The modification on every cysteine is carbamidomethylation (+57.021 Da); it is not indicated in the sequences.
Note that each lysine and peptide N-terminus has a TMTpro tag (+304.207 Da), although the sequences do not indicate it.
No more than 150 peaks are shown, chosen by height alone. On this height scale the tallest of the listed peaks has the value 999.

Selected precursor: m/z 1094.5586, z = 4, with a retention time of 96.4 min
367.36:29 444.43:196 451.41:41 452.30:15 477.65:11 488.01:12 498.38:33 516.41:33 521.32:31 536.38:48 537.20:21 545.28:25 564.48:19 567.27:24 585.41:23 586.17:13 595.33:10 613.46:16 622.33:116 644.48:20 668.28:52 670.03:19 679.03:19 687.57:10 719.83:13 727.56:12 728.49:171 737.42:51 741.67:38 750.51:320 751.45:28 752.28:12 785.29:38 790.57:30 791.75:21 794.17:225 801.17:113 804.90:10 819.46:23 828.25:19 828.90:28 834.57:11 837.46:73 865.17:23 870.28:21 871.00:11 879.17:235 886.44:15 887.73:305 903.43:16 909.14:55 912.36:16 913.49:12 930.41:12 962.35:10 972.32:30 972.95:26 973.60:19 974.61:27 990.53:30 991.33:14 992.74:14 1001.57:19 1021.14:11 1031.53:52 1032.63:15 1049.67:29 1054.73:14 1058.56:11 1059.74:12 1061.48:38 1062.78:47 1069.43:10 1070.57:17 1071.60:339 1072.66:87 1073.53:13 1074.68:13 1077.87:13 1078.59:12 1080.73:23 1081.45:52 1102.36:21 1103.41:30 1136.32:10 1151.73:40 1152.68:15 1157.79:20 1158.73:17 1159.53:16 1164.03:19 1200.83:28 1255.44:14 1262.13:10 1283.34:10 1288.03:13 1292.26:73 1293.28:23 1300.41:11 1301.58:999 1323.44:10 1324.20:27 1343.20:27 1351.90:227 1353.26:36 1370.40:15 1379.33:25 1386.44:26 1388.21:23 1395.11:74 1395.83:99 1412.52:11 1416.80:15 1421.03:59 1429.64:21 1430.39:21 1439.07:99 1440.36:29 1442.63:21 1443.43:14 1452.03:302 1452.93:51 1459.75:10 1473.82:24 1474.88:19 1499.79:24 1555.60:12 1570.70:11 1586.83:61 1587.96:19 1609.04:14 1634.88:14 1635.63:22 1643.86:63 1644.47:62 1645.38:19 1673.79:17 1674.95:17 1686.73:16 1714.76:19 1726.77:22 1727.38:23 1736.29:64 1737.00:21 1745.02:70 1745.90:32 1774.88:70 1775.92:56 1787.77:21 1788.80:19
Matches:
1. TDTPPSSVPTSVISTPSTEEIQSETPGDAQGSPPELK (very strong, 99%)
Mods: only the fixed ones; Elemental formula: C175[13C]14H306N42[15N]4O71; Calculated mass: 4374.2099 Da; Backbone bonds with an ion: 16 of 36; Protein: Chromatin assembly factor 1 subunit B (CHAF1B, Q13112); Precursor neutral mass: 4374.205 Da
Annotated peaks: 444.43 -> y5^2, 451.41 -> y1, 452.30 -> y1 13C, 521.32 -> b2, 622.33 -> b3, 728.49 -> b12-H2O^2, 750.51 -> y12^2, 790.57 -> y4, 794.17 -> b13^2, 801.17 -> y13^2, 879.17 -> b15-H2O^2, 887.73 -> y5, 974.61 -> y6, 990.53 -> b7, 991.33 -> b7 13C, 1031.53 -> y7, 1032.63 -> y7 13C, 1071.60 -> b8-H2O, 1072.66 -> b8-H2O 13C, 1301.58 -> y22^2, 1351.90 -> y23^2, 1388.21 -> b24^2, 1395.11 -> y24^2, 1439.07 -> b25^2, 1452.03 -> y25^2, 1473.82 -> b12, 1474.88 -> b12 13C, 1499.79 -> y12, 1586.83 -> b13, 1587.96 -> b13 13C, 1643.86 -> y29^2, 1737.00 -> y31^2, 1745.02 -> b32^2, 1774.88 -> b15, 1775.92 -> b15 13C

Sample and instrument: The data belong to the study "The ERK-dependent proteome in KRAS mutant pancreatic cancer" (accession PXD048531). The sample was taken from Homo sapiens. Recorded for this sample: material: cultured cells; health: pancreatic ductal adenocarcinoma (KRAS mutant); extract: total peptides (global proteome); multiplexed conditions: SCH772984 1 uM vs vehicle (DMSO), 1 h and 24 h; fraction: 8. The digesting enzyme was trypsin. MS instrument: Orbitrap Fusion Lumos | fragmentation: CID. Fragment tolerance: 0.5 m/z.